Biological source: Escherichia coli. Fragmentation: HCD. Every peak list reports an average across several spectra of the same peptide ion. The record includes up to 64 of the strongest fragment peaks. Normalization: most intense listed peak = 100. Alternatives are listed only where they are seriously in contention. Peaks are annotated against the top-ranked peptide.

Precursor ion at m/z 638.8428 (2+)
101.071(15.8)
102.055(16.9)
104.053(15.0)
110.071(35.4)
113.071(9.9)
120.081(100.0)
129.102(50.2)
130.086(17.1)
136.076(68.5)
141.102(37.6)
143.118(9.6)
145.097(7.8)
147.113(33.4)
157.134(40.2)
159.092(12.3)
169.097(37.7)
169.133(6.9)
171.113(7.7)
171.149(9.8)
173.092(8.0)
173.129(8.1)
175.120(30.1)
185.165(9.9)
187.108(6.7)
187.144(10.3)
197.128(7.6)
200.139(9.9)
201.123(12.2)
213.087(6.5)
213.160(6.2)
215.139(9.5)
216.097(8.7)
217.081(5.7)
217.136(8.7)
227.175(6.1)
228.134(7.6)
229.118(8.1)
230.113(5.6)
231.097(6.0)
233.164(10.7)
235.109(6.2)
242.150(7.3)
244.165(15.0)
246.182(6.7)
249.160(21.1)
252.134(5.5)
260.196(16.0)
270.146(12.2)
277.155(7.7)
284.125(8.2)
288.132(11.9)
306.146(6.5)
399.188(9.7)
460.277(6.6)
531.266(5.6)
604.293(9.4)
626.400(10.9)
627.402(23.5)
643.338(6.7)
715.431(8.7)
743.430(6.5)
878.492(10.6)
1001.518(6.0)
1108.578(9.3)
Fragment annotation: 102.06 (E immonium); 129.10 (y1-H2O); 130.09 (y1-NH3); 136.08 (Y immonium); 141.10 (a2); 147.11 (y1); 169.10 (b2); 242.15 (a3); 252.13 (b3-H2O); 260.20 (y2); 270.15 (b3); 306.15 (internal YAA); 399.19 (b4); 460.28 (y4); 715.43 (y7); 878.49 (y8); 1108.58 (y10)
Match: PATEYAALAELK
ID confidence: confident, 99%
Matched intensity: 37% | From protein: Glycine dehydrogenase (decarboxylating) (gcvP, P33195) | Protein positions: 61-72